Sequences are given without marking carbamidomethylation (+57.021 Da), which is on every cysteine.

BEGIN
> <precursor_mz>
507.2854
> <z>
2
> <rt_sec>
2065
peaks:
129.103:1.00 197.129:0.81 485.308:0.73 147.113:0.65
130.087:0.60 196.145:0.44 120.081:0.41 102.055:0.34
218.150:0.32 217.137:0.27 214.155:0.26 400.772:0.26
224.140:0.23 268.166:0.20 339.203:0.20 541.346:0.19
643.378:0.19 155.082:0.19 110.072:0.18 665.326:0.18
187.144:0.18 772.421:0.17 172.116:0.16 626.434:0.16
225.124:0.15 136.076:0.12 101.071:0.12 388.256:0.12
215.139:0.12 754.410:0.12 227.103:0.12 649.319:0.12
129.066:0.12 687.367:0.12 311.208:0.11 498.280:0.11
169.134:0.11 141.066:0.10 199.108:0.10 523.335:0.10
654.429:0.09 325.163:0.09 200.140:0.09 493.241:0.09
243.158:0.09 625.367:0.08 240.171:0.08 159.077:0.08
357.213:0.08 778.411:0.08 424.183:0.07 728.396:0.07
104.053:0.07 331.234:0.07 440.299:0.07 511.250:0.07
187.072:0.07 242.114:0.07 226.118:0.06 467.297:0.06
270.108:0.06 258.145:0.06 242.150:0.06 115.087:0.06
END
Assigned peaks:
147.11	y1
218.15	y2
331.23	y3
388.26	y4
485.31	y5
243.16	y5^2+
643.38	y7
772.42	y8
242.15	b2
129.10	y1-H2O
130.09	y1-NH3
200.14	y2-H2O
625.37	y7-H2O
754.41	y8-H2O
224.14	b2-H2O
225.12	b2-NH3
511.25	b5-H2O
665.33	b7-H2O
778.41	b8-H2O
101.07	a1
214.16	a2
498.28	p-H2O^2+
268.17	PGL internal
339.20	PGLA internal
102.06	imm. E
Peptide: QLEGTPGLAK [99%]
Molecular formula: C44H76N12O15
Monoisotopic mass: 1012.5553 Da
Precursor error: +0.9 ppm
Share of listed intensity explained: 52%
Bonds covered: 7 of 9
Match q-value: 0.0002
Protein: NLR family CARD domain-containing protein 4 (Nlrc4, Q3UP24)
Protein's organism: Mus musculus
Neutral mass: 1012.556 Da
Stretches of unproven order: Q1-L2, G4-T5

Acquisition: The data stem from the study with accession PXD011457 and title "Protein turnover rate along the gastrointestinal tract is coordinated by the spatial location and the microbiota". The sample was prepared from Mus musculus. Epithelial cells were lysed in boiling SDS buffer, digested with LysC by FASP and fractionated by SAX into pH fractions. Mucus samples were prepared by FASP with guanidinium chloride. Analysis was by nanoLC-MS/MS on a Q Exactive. Conditions of this sample: fraction: SAX fraction pH 11. Peptides were fragmented with HCD.